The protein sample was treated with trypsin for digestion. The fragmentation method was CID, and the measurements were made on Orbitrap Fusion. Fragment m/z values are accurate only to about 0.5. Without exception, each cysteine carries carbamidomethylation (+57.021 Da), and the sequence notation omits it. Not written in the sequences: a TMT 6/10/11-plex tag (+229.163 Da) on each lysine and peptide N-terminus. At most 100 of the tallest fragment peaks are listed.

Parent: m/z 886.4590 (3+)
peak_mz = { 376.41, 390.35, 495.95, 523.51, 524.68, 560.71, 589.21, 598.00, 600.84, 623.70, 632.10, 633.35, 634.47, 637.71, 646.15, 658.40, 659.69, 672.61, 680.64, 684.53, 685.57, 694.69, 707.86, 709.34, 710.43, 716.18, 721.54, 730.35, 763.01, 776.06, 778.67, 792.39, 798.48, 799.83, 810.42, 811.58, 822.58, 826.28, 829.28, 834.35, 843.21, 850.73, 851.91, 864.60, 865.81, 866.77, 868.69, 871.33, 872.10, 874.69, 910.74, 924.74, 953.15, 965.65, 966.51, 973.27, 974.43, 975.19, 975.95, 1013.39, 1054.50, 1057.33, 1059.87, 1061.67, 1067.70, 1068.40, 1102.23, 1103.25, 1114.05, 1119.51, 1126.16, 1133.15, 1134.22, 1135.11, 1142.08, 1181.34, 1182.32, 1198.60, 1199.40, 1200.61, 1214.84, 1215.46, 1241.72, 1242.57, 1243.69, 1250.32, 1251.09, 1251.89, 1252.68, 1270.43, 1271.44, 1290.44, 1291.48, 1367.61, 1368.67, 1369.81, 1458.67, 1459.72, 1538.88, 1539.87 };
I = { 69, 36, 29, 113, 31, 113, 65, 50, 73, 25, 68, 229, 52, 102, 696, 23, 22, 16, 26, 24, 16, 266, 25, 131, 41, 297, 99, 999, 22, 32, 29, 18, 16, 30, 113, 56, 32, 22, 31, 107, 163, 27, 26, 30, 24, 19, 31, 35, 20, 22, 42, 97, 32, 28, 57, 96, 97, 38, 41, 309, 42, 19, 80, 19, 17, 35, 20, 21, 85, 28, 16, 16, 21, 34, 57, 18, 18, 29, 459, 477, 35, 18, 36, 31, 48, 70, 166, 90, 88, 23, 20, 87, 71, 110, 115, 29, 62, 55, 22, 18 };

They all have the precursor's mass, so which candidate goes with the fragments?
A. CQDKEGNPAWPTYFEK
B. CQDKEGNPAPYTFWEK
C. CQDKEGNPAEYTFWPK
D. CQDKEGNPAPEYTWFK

The answer is D. b and y ion matches: 22 for A, 23 for B, 21 for C and 30 for D.

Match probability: 99%
Interpreted peaks:
523.51 y2
524.68 y2 isotope
560.71 b5++
633.35 b3
634.47 b3 isotope
646.15 b7++
694.69 b8++
709.34 y3
710.43 y3 isotope
730.35 b9++
810.42 y4
811.58 y4 isotope
843.21 b11++
924.74 b12++
973.27 y5
1013.39 y13++
1119.51 b5
1199.40 y7
1290.44 b7
1291.48 b7 isotope
1367.61 y9
1368.67 y9 isotope
1458.67 b9
1459.72 b9 isotope